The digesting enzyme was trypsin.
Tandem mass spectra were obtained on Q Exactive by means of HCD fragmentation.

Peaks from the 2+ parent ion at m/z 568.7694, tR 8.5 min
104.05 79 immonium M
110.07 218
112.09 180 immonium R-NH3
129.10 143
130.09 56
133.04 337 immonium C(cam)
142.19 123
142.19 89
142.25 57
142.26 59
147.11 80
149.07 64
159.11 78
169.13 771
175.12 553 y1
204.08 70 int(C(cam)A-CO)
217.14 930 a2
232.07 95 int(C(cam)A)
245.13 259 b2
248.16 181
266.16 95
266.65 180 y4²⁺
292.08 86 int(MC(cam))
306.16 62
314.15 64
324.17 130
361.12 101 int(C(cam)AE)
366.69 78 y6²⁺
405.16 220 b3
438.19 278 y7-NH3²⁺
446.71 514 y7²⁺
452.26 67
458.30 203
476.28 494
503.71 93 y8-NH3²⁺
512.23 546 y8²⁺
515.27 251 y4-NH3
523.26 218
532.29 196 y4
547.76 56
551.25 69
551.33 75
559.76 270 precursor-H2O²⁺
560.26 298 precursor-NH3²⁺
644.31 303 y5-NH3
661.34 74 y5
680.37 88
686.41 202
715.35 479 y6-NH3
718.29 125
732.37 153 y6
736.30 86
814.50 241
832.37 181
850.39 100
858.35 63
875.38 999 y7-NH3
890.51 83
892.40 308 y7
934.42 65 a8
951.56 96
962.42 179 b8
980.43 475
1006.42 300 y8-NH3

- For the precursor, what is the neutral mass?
  From (m/z − 1.00728) × 2 we get 1135.524 Da.

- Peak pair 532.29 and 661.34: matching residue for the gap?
  Gap 129.05: glutamate (E), residue mass 129.04.

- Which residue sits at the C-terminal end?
  Arginine [R].

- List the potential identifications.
  LMC(cam)AESNRR
Confidence in the match: confident, 99%
Probable co-eluting peptide: SVHKVEPITK, charge 2, m/z 569.34; its peaks: 147.11 [y1], 248.16 [y2], 324.17 [b3], 452.26 [b4], 458.30 [y4], 551.33 [b5], 680.37 [b6], 686.41 [y6], 814.50 [y7], 890.51 [b8], 951.56 [y8]